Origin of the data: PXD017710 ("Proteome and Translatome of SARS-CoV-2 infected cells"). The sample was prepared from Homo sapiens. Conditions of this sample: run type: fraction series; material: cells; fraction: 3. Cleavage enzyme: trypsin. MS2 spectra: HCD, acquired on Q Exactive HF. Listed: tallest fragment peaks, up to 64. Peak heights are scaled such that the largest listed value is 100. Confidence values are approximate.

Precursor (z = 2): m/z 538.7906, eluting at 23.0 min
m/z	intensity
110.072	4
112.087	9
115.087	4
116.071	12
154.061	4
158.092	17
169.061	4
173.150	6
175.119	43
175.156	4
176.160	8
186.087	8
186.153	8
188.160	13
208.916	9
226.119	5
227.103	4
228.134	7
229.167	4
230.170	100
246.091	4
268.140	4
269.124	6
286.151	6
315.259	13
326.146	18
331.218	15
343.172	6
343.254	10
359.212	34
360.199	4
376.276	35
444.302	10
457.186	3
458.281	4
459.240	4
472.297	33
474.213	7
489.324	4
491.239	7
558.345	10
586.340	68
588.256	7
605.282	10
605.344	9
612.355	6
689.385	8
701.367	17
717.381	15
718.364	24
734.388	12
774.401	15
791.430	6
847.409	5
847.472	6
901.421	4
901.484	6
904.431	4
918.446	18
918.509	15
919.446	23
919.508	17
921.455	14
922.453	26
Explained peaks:
| m/z | ion |
|---|---|
| 175.119 | y1+ |
| 360.199 | y3+ |
| 491.239 | y4+ |
| 605.282 | y5+ |
| 718.364 | y6+ |
| 359.212 | b1+ |
| 472.297 | b2+ |
| 586.340 | b3+ |
| 717.381 | b4+ |
| 774.401 | b5+ |
| 158.092 | y1-NH3+ |
| 286.151 | y2-NH3+ |
| 343.172 | y3-NH3+ |
| 474.213 | y4-NH3+ |
| 588.256 | y5-NH3+ |
| 331.218 | a1+ |
| 444.302 | a2+ |
| 558.345 | a3+ |
| 689.385 | a4+ |
| 112.087 | R-NH3 immonium |
| 230.170 | tag ion |
Proposed peptides:
  (+229.16)-ELNMGQR, probability 0.99
Elemental formula: C41[13C]4H78N13[15N]O14S | Calculated mass: 1075.5647 Da | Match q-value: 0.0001 | Source protein: Medium-chain specific acyl-CoA dehydrogenase, mitochondrial (ACADM, P11310) | Taxon: Homo sapiens | Residues whose order the peaks leave open: none